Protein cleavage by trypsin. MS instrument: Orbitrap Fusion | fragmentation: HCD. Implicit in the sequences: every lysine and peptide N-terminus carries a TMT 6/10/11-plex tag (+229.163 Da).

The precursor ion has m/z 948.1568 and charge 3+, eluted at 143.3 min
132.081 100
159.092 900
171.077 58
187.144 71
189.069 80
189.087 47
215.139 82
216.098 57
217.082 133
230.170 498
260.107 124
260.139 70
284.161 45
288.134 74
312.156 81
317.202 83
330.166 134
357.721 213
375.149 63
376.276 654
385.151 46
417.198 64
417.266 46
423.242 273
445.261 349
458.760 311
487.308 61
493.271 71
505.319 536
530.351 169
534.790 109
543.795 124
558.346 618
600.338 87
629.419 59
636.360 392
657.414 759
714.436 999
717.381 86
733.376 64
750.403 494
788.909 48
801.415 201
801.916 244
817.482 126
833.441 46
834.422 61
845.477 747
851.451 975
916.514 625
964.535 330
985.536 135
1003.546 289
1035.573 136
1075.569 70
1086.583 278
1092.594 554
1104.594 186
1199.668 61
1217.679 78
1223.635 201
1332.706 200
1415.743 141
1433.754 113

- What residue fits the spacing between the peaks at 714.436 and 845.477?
  The distance between the peaks is 131.041, which fits the residue mass of methionine (M), 131.040.

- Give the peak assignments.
  159.092	Imm-W
171.077	int(ST-H2O)
187.144	int(TL-CO)
189.069	int(GM)
189.087	int(ST)
215.139	int(TL)
216.098	int(TN)
217.082	int(DT)
230.170	tag ion
260.107	int(GMA)
260.139	int(TW-CO)
288.134	int(TW)
312.156	int(TLD-H2O)
317.202	b1
330.166	int(TLD)
375.149	int(WMG)
376.276	y1
417.198	int(STLD)
417.266	a2
445.261	b2
487.308	y2-H2O
505.319	y2
530.351	a3
558.346	b3
629.419	a4
636.360	y3
657.414	b4
714.436	b5
733.376	y4-NH3
750.403	y4
817.482	a6
833.441	y5-H2O
834.422	y5-NH3
845.477	b6
851.451	y5
916.514	b7
964.535	y6
985.536	b8-H2O
1003.546	b8
1035.573	y7
1075.569	y8-NH3
1086.583	b9-H2O
1092.594	y8
1104.594	b9
1199.668	b10-H2O
1217.679	b10
1223.635	y9
1332.706	b11
1415.743	b12-H2O
1433.754	b12

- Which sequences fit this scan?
  SQIVGMASTLDTWMGAITNMEK
Confidence: secure, 99%

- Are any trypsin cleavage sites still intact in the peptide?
  Zero.

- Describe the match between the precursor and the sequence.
  The m/z calculates to 948.1566, so the error is +0.2 ppm.

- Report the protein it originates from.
  26S proteasome non-ATPase regulatory subunit 13 (Rpn9, Q7KMP8), residues 349 to 370; the same sequence is also encoded elsewhere (other genes: 1).